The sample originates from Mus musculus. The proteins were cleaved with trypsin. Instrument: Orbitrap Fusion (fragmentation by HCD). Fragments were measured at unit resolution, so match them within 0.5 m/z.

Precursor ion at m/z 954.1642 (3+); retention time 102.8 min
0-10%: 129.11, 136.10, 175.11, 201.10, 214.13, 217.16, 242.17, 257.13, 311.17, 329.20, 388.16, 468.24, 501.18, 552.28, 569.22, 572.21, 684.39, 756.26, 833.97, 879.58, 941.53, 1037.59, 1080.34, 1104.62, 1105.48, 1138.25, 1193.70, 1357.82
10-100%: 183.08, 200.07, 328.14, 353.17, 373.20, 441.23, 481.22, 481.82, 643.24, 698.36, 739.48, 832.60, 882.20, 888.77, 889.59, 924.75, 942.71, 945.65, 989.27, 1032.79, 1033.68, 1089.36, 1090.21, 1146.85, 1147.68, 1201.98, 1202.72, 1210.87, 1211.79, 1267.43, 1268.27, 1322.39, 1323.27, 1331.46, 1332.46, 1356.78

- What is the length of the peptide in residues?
  25 residues.

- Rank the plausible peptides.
  AQQLQDISSLLWTNMAVPSVAEFRR
Confidence in the match: 0.99

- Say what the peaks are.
  - 175.11: y1
- 183.08: b2-NH3
- 200.07: b2
- 311.17: b3-NH3
- 328.14: b3
- 441.23: b4
- 481.22: y8++
- 552.28: b5-NH3
- 569.22: b5
- 684.39: b6
- 739.48: y13++
- 832.60: y14++
- 888.77: y15++
- 941.53: b17-H2O++
- 945.65: y16++
- 989.27: y17++
- 1032.79: y18++
- 1089.36: y19++
- 1146.85: y20++
- 1210.87: y21++
- 1267.43: y22++
- 1322.39: y23-H2O++
- 1331.46: y23++

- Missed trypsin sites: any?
  1; cleavage was missed after R24.

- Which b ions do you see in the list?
  b2, b3, b4, b5 and b6.

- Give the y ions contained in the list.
  y1, y8, y13, y14, y15, y16, y17, y18, y19, y20, y21, y22 and y23.

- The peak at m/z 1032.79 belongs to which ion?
  You are looking at y18++ at m/z 1032.79, which corresponds to the last 18 residues (SSLLWTNMAVPSVAEFRR), charge 2+.